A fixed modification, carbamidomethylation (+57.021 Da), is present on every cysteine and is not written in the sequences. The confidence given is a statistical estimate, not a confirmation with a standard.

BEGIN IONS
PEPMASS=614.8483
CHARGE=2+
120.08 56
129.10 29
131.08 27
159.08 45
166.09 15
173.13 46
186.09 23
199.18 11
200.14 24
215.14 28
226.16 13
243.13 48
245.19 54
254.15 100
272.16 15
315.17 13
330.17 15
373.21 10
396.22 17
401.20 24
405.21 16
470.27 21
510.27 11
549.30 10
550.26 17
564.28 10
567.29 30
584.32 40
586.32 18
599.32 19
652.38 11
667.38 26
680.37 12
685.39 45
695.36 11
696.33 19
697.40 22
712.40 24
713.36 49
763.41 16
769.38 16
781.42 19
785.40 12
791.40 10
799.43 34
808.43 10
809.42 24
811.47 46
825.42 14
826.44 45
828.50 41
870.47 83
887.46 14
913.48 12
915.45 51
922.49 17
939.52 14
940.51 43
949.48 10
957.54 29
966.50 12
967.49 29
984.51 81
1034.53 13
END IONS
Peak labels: 245.19 is y2; 828.50 is y8; 957.54 is y9; 159.08 is b2; 272.16 is b3; 401.20 is b4; 586.32 is b6; 685.39 is b7; 799.43 is b8; 870.47 is b9; 984.51 is b10; 549.30 is b11²⁺; 811.47 is y8-NH3; 939.52 is y9-H2O; 940.51 is y9-NH3; 254.15 is b3-H2O; 667.38 is b7-H2O; 781.42 is b8-H2O; 966.50 is b10-H2O; 967.49 is b10-NH3; 131.08 is a2; 373.21 is a4; 186.09 is internal NA; 215.14 is internal LE-CO; 243.13 is internal LE; 315.17 is internal EGK; 330.17 is internal SLE
Rank 1: ASLEGKVNANLL
Probability correct: 0.99
Mods: none
Cleavages seen: 9 of 11
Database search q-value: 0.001
Organism: Caenorhabditis elegans
Residues the ladder does not order: A1-S2, G5-K6

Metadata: Species sampled: Caenorhabditis elegans. Sample conditions: strain: syp-4::ha(ie29); gfp::cosa-1(meIs8); genotype: HA-tagged SYP-4, GFP-tagged COSA-1; material: meiotic nuclei from germline; time: young adult (48 hours after L1); medium: peptone-enriched nematode growth medium with E. coli OP50; treatment: bait: anti-HA antibody (SYP-4::HA); extract: anti-HA immunoprecipitation, in-gel digestion. Digestion was done with chymotrypsin.